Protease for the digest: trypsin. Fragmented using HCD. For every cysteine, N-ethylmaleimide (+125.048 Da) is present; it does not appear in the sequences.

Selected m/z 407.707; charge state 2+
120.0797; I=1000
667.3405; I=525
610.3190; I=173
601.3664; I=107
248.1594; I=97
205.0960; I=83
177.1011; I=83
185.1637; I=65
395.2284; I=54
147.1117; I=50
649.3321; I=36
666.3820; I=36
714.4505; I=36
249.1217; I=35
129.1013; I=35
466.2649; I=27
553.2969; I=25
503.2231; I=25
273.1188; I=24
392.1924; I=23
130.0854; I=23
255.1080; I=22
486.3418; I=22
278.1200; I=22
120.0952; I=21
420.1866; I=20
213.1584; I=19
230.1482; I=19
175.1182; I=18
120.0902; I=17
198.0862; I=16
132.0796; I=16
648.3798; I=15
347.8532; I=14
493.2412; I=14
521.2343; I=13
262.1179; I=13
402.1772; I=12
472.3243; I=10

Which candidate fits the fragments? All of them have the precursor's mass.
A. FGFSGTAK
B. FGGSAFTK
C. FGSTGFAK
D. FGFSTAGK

B: FGGSAFTK. Matched b and y ions by option: 4 for A, 10 for B, 4 for C and 4 for D.

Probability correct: 0.99
Ion assignments: imm(F) at 120.0797; y1-H2O at 129.1013; y1-NH3 at 130.0854; y1 at 147.1117; a2 at 177.1011; b2 at 205.0960; y2-H2O at 230.1482; y2 at 248.1594; internal-FT at 249.1217; b3 at 262.1179; internal-GGSA at 273.1188; a5 at 392.1924; y3 at 395.2284; b5-H2O at 402.1772; b5 at 420.1866; y4 at 466.2649; y5 at 553.2969; y6 at 610.3190; y7-H2O at 649.3321; y7 at 667.3405